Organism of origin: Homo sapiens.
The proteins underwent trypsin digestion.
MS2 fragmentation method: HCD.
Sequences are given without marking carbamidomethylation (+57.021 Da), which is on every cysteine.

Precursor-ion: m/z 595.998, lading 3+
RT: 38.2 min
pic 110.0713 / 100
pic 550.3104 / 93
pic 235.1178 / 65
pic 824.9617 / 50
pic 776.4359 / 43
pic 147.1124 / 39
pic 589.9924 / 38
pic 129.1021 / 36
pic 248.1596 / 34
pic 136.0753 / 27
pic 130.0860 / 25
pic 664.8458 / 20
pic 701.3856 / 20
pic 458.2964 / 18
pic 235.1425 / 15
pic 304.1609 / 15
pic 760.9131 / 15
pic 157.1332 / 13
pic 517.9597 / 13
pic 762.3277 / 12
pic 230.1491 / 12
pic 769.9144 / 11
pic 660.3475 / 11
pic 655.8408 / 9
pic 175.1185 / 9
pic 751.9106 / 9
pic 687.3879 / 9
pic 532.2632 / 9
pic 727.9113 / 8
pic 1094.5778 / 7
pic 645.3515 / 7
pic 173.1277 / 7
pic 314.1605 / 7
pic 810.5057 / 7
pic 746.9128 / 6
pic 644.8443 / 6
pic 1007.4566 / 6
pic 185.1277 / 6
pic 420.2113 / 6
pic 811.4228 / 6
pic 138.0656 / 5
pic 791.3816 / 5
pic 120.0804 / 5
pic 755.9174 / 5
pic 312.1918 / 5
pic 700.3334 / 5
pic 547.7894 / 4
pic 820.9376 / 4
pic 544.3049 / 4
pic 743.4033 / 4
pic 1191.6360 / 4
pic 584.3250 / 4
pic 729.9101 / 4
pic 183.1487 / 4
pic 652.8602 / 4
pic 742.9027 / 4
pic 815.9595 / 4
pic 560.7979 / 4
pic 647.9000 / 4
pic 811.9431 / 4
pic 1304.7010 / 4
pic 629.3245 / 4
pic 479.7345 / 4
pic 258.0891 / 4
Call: HPPCLSQRPLAAPLTK (firm)
PTMs: only the fixed ones
Formula: C79H132N24O21S
Theoretical neutral mass: 1784.9720 Da
Species: Homo sapiens
Precursor neutral mass: 1784.972 Da
Order not shown by the fragments: L5-R8, P9-A11, P13-L14
Assigned peaks: 110.0713 is immonium H | 550.3104 is y15^3 | 235.1178 is b2 | 824.9617 is y15^2 | 776.4359 is y14^2 | 147.1124 is y1 | 589.9924 is parent-H2O^3 | 129.1021 is y1-H2O | 248.1596 is y2 | 130.0860 is y1-NH3 | 664.8458 is b12^2 | 458.2964 is y4 | 760.9131 is b14-H2O^2 | 157.1332 is int. LA-CO | 517.9597 is y14^3 | 230.1491 is y2-H2O | 769.9144 is b14^2 | 655.8408 is b12-H2O^2 | 727.9113 is y13^2 | 314.1605 is b3-H2O | 810.5057 is y8 | 185.1277 is int. LA | 312.1918 is int. PLT | 815.9595 is y15-H2O^2 | 647.9000 is y12^2 | 629.3245 is b11^2 | 479.7345 is b8-H2O^2 | 258.0891 is int. PC